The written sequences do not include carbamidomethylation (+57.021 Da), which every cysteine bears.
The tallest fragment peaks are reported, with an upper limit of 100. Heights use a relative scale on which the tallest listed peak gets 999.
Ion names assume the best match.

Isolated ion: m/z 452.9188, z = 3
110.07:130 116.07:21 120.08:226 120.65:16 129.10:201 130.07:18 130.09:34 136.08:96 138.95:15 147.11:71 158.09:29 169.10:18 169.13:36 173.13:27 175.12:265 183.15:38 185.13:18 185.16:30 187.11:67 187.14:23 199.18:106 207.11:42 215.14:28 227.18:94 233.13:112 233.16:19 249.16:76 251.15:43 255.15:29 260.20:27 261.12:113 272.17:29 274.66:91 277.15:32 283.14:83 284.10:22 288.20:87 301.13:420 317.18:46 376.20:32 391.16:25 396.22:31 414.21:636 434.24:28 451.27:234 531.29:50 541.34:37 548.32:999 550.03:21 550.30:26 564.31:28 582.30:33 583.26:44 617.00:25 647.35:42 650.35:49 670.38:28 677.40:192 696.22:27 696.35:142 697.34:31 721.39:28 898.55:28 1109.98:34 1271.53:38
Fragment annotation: y1 +R = 175.12, y2 +I = 288.20, y3 +Y = 451.27, y4 +P = 548.32, y4²⁺ = 274.66, b2 +YH = 301.13, b3 +I = 414.21, b5 +PA = 582.30, b6 +N = 696.35, y1-NH3 = 158.09, y3-NH3 = 434.24, y4-NH3 = 531.29, PA internal = 169.10, PY-CO internal = 233.13, YI-CO internal = 249.16, HI internal = 251.15, PY internal = 261.12, YI internal = 277.15, PAN internal = 283.14, immonium H = 110.07, immonium Y = 136.08
Matches:
  YHIPANIPYIR (near certain)
PTMs: none; Elemental formula: C65H97N17O15; Calculated mass: 1355.7350 Da; Precursor mass error: -0.3 ppm; Backbone bonds with an ion: 8 of 10; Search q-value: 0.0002; Source protein: Angiotensin-converting enzyme (LOC408536, A0A7M7IMZ9); Observed mass: 1355.735 Da; Order not fixed by the main ion series: Y1-H2, P4-A5

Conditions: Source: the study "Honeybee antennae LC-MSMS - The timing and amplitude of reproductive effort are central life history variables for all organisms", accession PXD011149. In terms of species, the sample is from Apis mellifera. The proteins were cleaved with trypsin. Spectra were acquired on Q Exactive.